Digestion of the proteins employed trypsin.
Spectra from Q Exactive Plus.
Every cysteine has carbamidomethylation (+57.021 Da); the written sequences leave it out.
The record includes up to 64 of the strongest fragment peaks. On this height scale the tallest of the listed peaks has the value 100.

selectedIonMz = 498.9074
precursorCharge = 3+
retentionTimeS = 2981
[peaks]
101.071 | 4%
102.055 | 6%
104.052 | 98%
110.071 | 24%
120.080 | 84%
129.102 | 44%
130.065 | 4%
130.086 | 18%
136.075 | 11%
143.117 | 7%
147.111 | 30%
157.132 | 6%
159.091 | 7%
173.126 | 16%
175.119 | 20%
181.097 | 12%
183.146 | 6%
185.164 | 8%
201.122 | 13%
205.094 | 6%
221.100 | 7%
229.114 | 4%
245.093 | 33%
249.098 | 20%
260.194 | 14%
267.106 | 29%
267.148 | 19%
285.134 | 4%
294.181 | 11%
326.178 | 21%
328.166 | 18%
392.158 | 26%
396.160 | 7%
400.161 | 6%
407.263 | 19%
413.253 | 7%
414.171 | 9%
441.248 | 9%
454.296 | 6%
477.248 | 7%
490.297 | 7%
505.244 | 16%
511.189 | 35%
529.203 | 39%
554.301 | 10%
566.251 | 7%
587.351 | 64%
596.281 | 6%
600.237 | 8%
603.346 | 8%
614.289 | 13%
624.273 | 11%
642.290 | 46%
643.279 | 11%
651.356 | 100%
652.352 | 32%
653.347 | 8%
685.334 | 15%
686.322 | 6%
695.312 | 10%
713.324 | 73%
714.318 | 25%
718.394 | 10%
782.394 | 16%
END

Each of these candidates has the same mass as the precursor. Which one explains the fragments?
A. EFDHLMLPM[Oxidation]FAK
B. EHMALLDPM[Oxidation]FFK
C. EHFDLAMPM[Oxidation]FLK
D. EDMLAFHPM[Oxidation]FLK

Option C. The counts of b and y ions that match are 3 for A, 5 for B, 12 for C and 6 for D.

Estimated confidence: secure
Explained peaks: 147.111 y1, 260.194 y2, 407.263 y3, 554.301 y4, 651.356 y5, 326.178 y5(2+), 782.394 y6, 267.106 b2, 414.171 b3, 529.203 b4, 642.290 b5, 713.324 b6, 129.102 y1-H2O, 130.086 y1-NH3, 490.297 y4-CH4SO, 587.351 y5-CH4SO, 294.181 y5-CH4SO(2+), 718.394 y6-CH4SO, 249.098 b2-H2O, 396.160 b3-H2O, 511.189 b4-H2O, 624.273 b5-H2O, 695.312 b6-H2O, 102.055 a1, 614.289 a5, 245.093 int PM[Oxidation], 285.134 int HF, 400.161 int HFD, 505.244 int PM[Oxidation]FL, 104.052 imm M, 110.071 imm H, 120.080 imm F